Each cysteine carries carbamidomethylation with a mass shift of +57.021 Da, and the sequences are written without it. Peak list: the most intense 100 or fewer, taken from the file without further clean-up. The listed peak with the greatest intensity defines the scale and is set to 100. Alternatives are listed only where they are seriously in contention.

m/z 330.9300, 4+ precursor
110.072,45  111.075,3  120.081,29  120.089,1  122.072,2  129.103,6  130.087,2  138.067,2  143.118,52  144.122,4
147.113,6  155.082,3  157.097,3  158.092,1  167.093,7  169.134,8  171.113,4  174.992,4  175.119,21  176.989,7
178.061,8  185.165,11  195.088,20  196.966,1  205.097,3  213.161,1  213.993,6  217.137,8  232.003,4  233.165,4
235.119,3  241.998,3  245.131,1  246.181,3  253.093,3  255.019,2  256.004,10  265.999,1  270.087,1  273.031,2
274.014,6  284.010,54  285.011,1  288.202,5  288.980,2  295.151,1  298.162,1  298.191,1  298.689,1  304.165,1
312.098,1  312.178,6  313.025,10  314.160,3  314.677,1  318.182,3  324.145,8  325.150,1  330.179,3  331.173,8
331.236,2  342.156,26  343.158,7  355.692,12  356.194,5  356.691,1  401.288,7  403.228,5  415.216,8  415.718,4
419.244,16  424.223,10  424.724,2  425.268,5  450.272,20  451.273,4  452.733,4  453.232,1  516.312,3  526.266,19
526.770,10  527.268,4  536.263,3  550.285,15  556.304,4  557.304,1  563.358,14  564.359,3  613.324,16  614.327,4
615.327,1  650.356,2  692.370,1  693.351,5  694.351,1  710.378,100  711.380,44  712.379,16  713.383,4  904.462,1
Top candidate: VGLFGHPGMLHR
Est. probability: 99%
Modifications: none
Formula: C60H93N19O13S
Intensity explained: 63%
Bonds covered: 9 of 11
Source protein: SHC-transforming protein 4 (SHC4, Q6S5L8)
Position in protein: 16-27
Order taken from the database: V1-G2, M9-L10
Fragment assignments:
| m/z | ion |
|---|---|
| 110.072 | immonium H |
| 111.075 | immonium H iso1 |
| 120.081 | immonium F |
| 129.103 | a2 |
| 143.118 | int(GL-CO) |
| 144.122 | int(GL-CO) iso1 |
| 155.082 | int(PG) |
| 157.097 | b2 |
| 158.092 | y1-NH3 |
| 167.093 | int(GH-CO) |
| 171.113 | int(GL) |
| 175.119 | y1 |
| 195.088 | int(GH) |
| 205.097 | int(FG) |
| 217.137 | int(ML-CO) |
| 235.119 | int(HP) |
| 245.131 | int(ML) |
| 295.151 | y2-NH3 |
| 312.178 | y2 |
| 318.182 | int(GLF) |
| 342.156 | int(FGH) |
| 343.158 | int(FGH) iso1 |
| 355.692 | y6++ |
| 356.194 | y6++ iso1 |
| 424.223 | y7++ |
| 424.724 | y7++ iso1 |
| 452.733 | y8++ |
| 453.232 | y8++ iso1 |
| 526.266 | y9++ |
| 526.770 | y9++ iso1 |
| 527.268 | y9++ iso2 |
| 536.263 | int(PGMLH) |
| 556.304 | y4 |
| 557.304 | y4 iso1 |
| 613.324 | y5 |
| 614.327 | y5 iso1 |
| 615.327 | y5 iso2 |
| 693.351 | y6-NH3 |
| 694.351 | y6-NH3 iso1 |
| 710.378 | y6 |
| 711.380 | y6 iso1 |
| 712.379 | y6 iso2 |
| 713.383 | y6 iso3 |
| 904.462 | y8 |

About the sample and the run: The origin of the sample is Homo sapiens. Fragmentation type: HCD.